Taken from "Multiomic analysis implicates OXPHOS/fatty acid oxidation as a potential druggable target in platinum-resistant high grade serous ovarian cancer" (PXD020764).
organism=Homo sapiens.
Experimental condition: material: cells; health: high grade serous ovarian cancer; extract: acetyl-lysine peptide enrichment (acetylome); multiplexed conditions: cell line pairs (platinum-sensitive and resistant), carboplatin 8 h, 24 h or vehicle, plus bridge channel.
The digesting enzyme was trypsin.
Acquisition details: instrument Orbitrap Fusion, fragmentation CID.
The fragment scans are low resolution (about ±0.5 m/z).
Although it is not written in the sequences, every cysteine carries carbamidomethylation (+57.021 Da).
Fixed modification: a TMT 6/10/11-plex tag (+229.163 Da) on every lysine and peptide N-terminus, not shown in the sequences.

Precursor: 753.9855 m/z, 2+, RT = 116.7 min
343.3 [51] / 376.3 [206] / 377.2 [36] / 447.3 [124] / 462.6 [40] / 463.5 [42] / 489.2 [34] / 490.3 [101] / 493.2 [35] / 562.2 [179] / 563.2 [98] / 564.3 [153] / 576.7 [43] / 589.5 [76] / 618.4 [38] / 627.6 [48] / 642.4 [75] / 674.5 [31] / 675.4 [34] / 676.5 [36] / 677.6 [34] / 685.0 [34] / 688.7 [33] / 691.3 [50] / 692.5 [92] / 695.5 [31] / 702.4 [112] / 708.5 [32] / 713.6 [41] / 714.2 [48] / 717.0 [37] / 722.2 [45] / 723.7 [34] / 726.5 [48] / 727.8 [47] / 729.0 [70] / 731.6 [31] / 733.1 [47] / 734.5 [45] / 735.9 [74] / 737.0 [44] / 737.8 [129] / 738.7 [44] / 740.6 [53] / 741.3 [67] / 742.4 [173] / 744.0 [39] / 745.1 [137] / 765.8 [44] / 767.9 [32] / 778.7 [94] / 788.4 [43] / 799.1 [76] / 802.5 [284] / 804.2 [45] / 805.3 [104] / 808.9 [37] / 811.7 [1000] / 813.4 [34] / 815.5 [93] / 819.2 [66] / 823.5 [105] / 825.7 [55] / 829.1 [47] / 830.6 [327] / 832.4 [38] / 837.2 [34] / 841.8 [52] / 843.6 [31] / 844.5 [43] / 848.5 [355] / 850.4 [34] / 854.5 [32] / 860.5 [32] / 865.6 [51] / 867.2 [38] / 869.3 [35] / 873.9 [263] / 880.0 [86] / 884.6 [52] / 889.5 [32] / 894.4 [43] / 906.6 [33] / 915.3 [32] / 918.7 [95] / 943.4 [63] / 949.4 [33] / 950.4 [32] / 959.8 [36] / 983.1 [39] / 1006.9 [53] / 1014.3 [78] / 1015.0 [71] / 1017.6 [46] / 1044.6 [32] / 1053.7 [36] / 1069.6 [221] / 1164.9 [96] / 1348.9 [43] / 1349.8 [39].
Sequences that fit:
* LFVLLQTSK (99%)
Modifications: only the fixed ones
Molecular formula: C66[13C]8H125N13[15N]2O17
Precursor mass error: -1.5 ppm
Cleavages seen: 8 of 8
Species: Homo sapiens
Observed mass: 1505.956 Da
Peak labels: 343.3 b1; 376.3 y1; 377.2 y1 M+1; 490.3 b2; 564.3 y3; 589.5 b3; 675.4 y4-NH3; 692.5 y4; 702.4 b4; 745.1 prec-H2O 2+; 805.3 y5; 815.5 b5; 918.7 y6; 1017.6 y7; 1044.6 b7; 1164.9 y8